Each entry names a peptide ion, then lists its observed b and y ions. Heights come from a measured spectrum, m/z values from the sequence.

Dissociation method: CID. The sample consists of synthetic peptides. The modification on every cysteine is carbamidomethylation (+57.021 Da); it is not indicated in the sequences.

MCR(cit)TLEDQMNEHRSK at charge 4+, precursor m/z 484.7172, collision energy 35
1. 275.609   0.03 b4^2
2. 292.078   0.01 b2
3. 301.148   0.02 y7^3
4. 332.151   0.06 b5^2
5. 343.835   0.03 y8^3
6. 382.177   0.10 y9^3
7. 385.699   0.03 y6^2
8. 396.673   0.10 b6^2
9. 425.191   0.07 y10^3
10. 449.164   0.02 b3
11. 451.219   0.09 y7^2
12. 454.186   0.02 b7^2
13. 462.886   0.06 y11^3
14. 496.568   0.01 y12^3
15. 515.248   0.10 y8^2
16. 516.208   0.07 b12^3
17. 548.930   0.01 y13^3
18. 550.211   0.17 b4
19. 572.762   0.68 y9^2
20. 597.252   0.04 b14^3
21. 602.274   0.05 y14^3
22. 637.283   1.00 y10^2
23. 640.757   0.07 b10^2
24. 663.295   0.06 b5
25. 693.825   0.03 y11^2
26. 792.338   0.01 b6

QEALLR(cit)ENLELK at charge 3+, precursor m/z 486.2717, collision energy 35
1. 147.113   0.01 y1
2. 195.123   0.01 y3^2
3. 258.108   0.01 b2
4. 260.197   0.33 y2
5. 389.239   0.01 y3
6. 451.751   0.48 y7^2
7. 502.324   0.06 y4
8. 508.293   1.00 y8^2
9. 564.835   0.13 y9^2
10. 599.309   0.11 b10^2
11. 600.353   0.41 y10^2
12. 655.851   0.04 b11^2
13. 664.875   0.02 y11^2

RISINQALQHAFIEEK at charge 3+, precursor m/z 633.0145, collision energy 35
1. 235.658   0.01 b4^2
2. 270.192   0.03 b2
3. 276.155   0.24 y2
4. 292.679   0.06 b5^2
5. 333.179   0.02 y5^2
6. 356.709   0.34 b6^2
7. 357.224   0.11 b3
8. 368.697   0.03 y6^2
9. 392.227   0.27 b7^2
10. 405.198   0.13 y3
11. 437.227   0.23 y7^2
12. 448.769   0.10 b8^2
13. 470.309   0.17 b4
14. 501.256   0.07 y8^2
15. 512.799   0.03 b9^2
16. 518.282   0.23 y4
17. 557.798   0.17 y9^2
18. 581.328   0.48 b10^2
19. 584.352   0.23 b5
20. 593.317   0.10 y10^2
21. 616.847   0.91 b11^2
22. 657.346   0.02 y11^2
23. 665.350   0.33 y5
24. 690.381   0.51 b12^2
25. 712.410   0.26 b6
26. 714.367   0.01 y12^2
27. 736.388   0.50 y6
28. 746.923   0.67 b13^2
29. 770.910   0.04 y13^2
30. 783.447   0.61 b7
31. 811.444   0.97 b14^2
32. 870.968   0.11 y15^2
33. 873.446   0.59 y7
34. 875.965   1.00 b15^2
35. 896.531   0.40 b8
36. 1001.505   0.25 y8
37. 1024.590   0.45 b9
38. 1114.589   0.13 y9
39. 1161.649   0.03 b10
40. 1185.626   0.03 y10
41. 1232.686   0.02 b11

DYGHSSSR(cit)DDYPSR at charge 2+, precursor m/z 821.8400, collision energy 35
1. 359.204   0.21 y3
2. 446.183   0.02 b8^2
3. 473.178   0.17 b4
4. 522.267   1.00 y4
5. 542.239   0.03 y9^2
6. 560.210   0.11 b5
7. 561.210   0.02 b10^2
8. 637.294   0.30 y5
9. 647.242   0.05 b6
10. 654.284   0.10 y11^2
11. 682.795   0.21 y12^2
12. 734.274   0.11 b7
13. 752.321   0.38 y6
14. 764.327   0.58 y13^2
15. 891.359   0.03 b8
16. 909.406   0.06 y7
17. 996.438   0.09 y8
18. 1006.386   0.15 b9
19. 1083.470   0.14 y9
20. 1121.413   0.45 b10
21. 1170.502   0.31 y10
22. 1284.476   0.15 b11
23. 1468.561   0.01 b13

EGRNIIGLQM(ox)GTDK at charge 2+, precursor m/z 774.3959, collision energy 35
1. 262.140   0.03 y2
2. 343.172   0.05 b3
3. 363.187   0.04 y3
4. 420.209   0.13 y4
5. 457.215   0.09 b4
6. 491.277   0.01 b9^2
7. 564.795   0.01 b10^2
8. 567.244   0.19 y5
9. 570.299   0.26 b5
10. 593.306   0.04 b11^2
11. 603.313   0.02 y11^2
12. 643.830   0.02 b12^2
13. 681.364   0.06 y12^2
14. 683.383   1.00 b6
15. 695.303   0.16 y6
16. 701.343   0.18 b13^2
17. 709.875   0.90 y13^2
18. 740.405   0.14 b7
19. 808.387   0.06 y7
20. 853.489   0.61 b8
21. 865.408   0.68 y8
22. 978.492   0.19 y9
23. 981.548   0.39 b9
24. 1091.577   0.05 y10
25. 1128.583   0.13 b10
26. 1185.604   0.04 b11
27. 1205.620   0.08 y11
28. 1286.652   0.08 b12
29. 1401.679   0.33 b13

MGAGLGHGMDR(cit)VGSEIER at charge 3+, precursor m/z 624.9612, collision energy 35
1. 189.069   0.02 b2
2. 260.106   0.06 b3
3. 304.162   0.05 y2
4. 317.128   0.01 b4
5. 341.160   0.01 b8^2
6. 345.674   0.02 y6^2
7. 395.209   0.05 y7^2
8. 406.681   0.02 b9^2
9. 417.246   0.10 y3
10. 430.212   0.04 b5
11. 464.194   0.05 b10^2
12. 473.751   0.04 y8^2
13. 487.233   0.02 b6
14. 531.265   0.02 y9^2
15. 542.737   0.21 b11^2
16. 546.288   0.10 y4
17. 592.271   0.37 b12^2
18. 596.785   0.06 y10^2
19. 633.320   0.17 y5
20. 664.298   0.03 b14^2
21. 681.314   0.02 b8
22. 690.342   1.00 y6
23. 693.825   0.02 y12^2
24. 722.336   0.16 y13^2
25. 728.819   0.06 b15^2
26. 778.878   0.04 y14^2
27. 785.361   0.03 b16^2
28. 789.410   0.21 y7
29. 807.389   0.15 y15^2
30. 812.354   0.07 b9
31. 842.907   0.09 y16^2
32. 849.882   0.13 b17^2
33. 871.418   0.24 y17^2
34. 927.381   0.05 b10
35. 946.495   0.02 y8
36. 1084.466   0.03 b11
37. 1183.535   0.02 b12

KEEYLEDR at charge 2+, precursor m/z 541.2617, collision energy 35
1. 175.119   0.17 y1
2. 258.145   0.05 b2
3. 290.146   0.40 y2
4. 387.187   0.06 b3
5. 419.188   0.16 y3
6. 454.206   0.03 b7^2
7. 477.214   0.03 y7^2
8. 532.273   0.73 y4
9. 550.251   0.02 b4
10. 663.335   0.07 b5
11. 695.336   0.37 y5
12. 792.377   0.30 b6
13. 824.378   0.67 y6
14. 907.404   0.26 b7
15. 953.421   1.00 y7

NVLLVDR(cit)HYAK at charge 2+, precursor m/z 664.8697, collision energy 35
1. 214.119   0.06 b2
2. 218.150   0.03 y2
3. 327.203   0.30 b3
4. 381.213   0.10 y3
5. 440.287   0.22 b4
6. 445.230   0.02 y7^2
7. 501.772   0.04 y8^2
8. 518.272   1.00 y4
9. 539.355   0.20 b5
10. 556.298   0.02 b9^2
11. 558.314   0.43 y9^2
12. 591.817   0.02 b10^2
13. 607.848   0.03 y10^2
14. 654.382   0.14 b6
15. 675.357   0.10 y5
16. 790.384   0.27 y6
17. 889.453   0.37 y7
18. 948.526   0.03 b8
19. 1002.537   0.31 y8
20. 1111.589   0.05 b9
21. 1115.621   0.19 y9
22. 1182.627   0.10 b10